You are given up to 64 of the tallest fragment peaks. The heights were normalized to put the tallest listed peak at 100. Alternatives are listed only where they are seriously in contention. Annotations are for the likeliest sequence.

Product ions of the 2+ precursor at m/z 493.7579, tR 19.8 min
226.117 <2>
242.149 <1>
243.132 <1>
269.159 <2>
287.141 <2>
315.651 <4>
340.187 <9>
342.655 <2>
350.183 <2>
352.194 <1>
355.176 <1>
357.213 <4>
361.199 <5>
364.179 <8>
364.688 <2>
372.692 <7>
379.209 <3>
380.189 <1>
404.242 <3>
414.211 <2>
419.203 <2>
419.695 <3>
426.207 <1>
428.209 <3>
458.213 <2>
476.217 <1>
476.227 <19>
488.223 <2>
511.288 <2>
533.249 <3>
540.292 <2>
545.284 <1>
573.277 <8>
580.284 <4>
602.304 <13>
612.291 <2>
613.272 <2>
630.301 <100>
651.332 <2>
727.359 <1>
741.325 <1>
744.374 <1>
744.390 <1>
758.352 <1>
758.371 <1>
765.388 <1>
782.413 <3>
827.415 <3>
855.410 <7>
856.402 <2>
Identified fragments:
357.213  y(3) +PQL
511.288  y(5) +PG
782.413  y(7) +RD
361.199  b(3) +GFR
476.227  b(4) +D
573.277  b(5) +P
287.141  b(5)(2+)
630.301  b(6) +G
315.651  b(6)(2+)
727.359  b(7) +P
364.179  b(7)(2+)
855.410  b(8) +Q
428.209  b(8)(2+)
242.149  y(2)-H2O
243.132  y(2)-NH3
340.187  y(3)-NH3
765.388  y(7)-NH3
458.213  b(4)-H2O
612.291  b(6)-H2O
613.272  b(6)-NH3
355.176  b(7)-H2O(2+)
419.203  b(8)-H2O(2+)
419.695  b(8)-NH3(2+)
545.284  a(5)
602.304  a(6)
827.415  a(8)
226.117  int. PQ
426.207  int. RDPG
Suggested sequence: GFRDPGPQL
Conf.: 0.99
PTMs: none; Formula: C44H67N13O13; Monoisotopic mass: 985.4981 Da; Error: +3.2 ppm; Bonds covered: 7 of 8; Organism: Mus musculus; Observed mass: 985.501 Da; Residues the ladder does not order: G1-F2

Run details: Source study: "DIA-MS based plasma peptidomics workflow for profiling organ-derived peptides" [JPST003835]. Sample from Mus musculus. Recorded for this sample: material: pancreas; extract: endogenous peptide extract. These are peptides measured without any protease digest. Instrument of acquisition: timsTOF HT.